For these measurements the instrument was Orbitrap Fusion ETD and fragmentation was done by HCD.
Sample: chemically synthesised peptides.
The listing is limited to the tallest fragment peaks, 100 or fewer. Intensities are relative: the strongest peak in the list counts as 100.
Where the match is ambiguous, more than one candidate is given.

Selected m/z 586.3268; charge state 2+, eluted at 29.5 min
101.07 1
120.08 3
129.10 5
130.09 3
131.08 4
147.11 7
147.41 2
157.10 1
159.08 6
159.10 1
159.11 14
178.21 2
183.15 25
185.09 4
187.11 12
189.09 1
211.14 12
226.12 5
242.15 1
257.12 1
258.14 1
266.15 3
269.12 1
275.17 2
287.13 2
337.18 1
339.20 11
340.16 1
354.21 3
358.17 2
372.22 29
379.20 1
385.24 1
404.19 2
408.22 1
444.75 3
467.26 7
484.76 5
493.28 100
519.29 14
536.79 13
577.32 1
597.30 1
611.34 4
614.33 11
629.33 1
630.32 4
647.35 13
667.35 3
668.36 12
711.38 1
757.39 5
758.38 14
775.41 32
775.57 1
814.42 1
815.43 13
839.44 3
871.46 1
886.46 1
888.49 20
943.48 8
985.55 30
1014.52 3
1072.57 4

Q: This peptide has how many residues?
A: 10 residues in total.

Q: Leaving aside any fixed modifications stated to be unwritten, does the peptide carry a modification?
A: No modifications to list.

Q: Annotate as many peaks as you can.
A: 147.11 y1+, 275.17 y2+, 372.22 y3+, 519.29 y4+, 647.35 y5+, 775.41 y6+, 888.49 y7+, 444.75 y7++, 985.55 y8+, 493.28 y8++, 1072.57 y9+, 536.79 y9++, 187.11 b2+, 129.10 y1-H2O+, 130.09 y1-NH3+, 258.14 y2-NH3+, 354.21 y3-H2O+, 630.32 y5-NH3+, 758.38 y6-NH3+, 871.46 y7-NH3+, 484.76 y8-NH3++, 266.15 b3-H2O+, 159.11 a2+, 577.32 precursor-H2O++, 157.10 int. SP-CO, 183.15 int. PL-CO, 185.09 int. SP, 211.14 int. PL, 226.12 int. PQ, 242.15 int. LQ, 257.12 int. QQ, 339.20 int. PLQ, 404.19 int. QQF, 467.26 int. PLQQ, 614.33 int. PLQQF, 711.38 int. PLQQFP, 101.07 Q immonium, 120.08 F immonium

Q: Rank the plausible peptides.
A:
  VSPLQQFPQK | 0.99

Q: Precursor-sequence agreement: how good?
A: Calculated m/z: 586.3271; error: -0.6 ppm.